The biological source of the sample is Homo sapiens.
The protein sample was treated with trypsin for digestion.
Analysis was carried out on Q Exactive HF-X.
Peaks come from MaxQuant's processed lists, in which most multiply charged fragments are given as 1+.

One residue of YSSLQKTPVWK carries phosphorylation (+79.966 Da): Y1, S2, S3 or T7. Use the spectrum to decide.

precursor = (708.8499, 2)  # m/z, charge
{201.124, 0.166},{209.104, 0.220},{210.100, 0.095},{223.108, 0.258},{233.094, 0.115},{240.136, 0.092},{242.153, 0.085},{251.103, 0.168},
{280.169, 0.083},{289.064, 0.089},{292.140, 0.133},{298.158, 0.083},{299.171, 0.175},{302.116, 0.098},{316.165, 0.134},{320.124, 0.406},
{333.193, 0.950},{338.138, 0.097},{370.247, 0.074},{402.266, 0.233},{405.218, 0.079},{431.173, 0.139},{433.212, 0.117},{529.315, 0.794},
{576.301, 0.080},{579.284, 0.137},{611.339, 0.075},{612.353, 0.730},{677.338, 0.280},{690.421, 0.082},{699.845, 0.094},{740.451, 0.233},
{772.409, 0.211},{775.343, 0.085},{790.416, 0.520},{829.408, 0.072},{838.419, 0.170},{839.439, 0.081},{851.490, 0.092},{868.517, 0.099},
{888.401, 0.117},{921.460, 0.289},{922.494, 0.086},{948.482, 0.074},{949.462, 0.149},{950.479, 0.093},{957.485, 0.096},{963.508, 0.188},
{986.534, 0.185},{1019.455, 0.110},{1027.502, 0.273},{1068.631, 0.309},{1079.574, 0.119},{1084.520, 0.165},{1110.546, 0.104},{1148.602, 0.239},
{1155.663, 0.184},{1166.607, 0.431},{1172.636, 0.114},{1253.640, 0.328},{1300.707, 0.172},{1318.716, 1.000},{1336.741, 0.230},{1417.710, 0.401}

The site that agrees with b5+ at 579.284, y6+ at 838.419 and y8+ at 1079.574 is T7 and not S3. Supporting ion data: b2+ at 251.103, y6+ at 838.419 and y9+ at 1166.607. Fit: T7, not S2. The signal assigned to y6+ at 838.419, y9+ at 1166.607 and y10+ at 1253.640 is compatible with T7 and not with Y1. The answer is T7, corresponding to YSSLQKT(+79.97)PVWK.

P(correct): 0.99
Explained peaks: 333.193 [y2+], 529.315 [y4+], 838.419 [y6+], 1079.574 [y8+], 1166.607 [y9+], 1253.640 [y10+], 251.103 [b2+], 338.138 [b3+], 579.284 [b5+], 888.401 [b7+], 1084.520 [b9+], 316.165 [y2-NH3+], 612.353 [y5-H3PO4+], 740.451 [y6-H3PO4+], 868.517 [y7-H3PO4+], 948.482 [y7-H2O+], 949.462 [y7-NH3+], 1068.631 [y9-H3PO4+], 1148.602 [y9-H2O+], 1155.663 [y10-H3PO4+], 233.094 [b2-H2O+], 320.124 [b3-H2O+], 433.212 [b4-H2O+], 790.416 [b7-H3PO4+], 986.534 [b9-H3PO4+], 1172.636 [b10-H3PO4+], 223.108 [a2+], 699.845 [prec-H2O++], 201.124 [internal SL], 242.153 [internal LQ], 370.247 [internal LQK]